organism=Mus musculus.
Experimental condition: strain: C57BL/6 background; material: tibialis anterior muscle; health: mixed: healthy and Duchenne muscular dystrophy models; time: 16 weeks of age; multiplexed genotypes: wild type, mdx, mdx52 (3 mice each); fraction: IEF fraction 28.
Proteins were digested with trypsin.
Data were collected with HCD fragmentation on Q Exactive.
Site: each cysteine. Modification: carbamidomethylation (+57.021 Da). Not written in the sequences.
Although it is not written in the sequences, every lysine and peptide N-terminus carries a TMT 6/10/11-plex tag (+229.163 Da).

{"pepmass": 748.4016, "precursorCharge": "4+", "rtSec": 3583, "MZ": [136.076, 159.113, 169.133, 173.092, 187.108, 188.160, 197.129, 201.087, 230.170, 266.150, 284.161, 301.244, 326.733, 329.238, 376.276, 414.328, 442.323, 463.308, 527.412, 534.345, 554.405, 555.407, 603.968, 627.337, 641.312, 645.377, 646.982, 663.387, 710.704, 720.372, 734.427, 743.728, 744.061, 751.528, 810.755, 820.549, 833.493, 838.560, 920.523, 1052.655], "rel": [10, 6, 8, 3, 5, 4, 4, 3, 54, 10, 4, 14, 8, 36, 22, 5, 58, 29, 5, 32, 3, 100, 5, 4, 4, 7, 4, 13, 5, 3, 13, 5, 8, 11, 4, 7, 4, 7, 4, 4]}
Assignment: VILPVSVDEYQVGQLYSVAEASK with a calcium ion in place of two protons (+37.947 Da); the site is not settled [high, 90%]
Observed mass: 2989.577 Da
Peak identities:
376.276 → y1
463.308 → y2
534.345 → y3
663.387 → y4
734.427 → y5
833.493 → y6
920.523 → y7
329.238 → b1
442.323 → b2
555.407 → b3
751.528 → b5
838.560 → b6
1052.655 → b8
645.377 → y4-H2O
820.549 → b6-H2O
301.244 → a1
414.328 → a2
527.412 → a3
159.113 → int(VS-CO)
169.133 → int(PV-CO)
173.092 → int(AE-CO)
187.108 → int(VS)
197.129 → int(PV)
201.087 → int(AE)
266.150 → int(PVS-H2O)
284.161 → int(PVS)
136.076 → immonium Y
230.170 → whole tag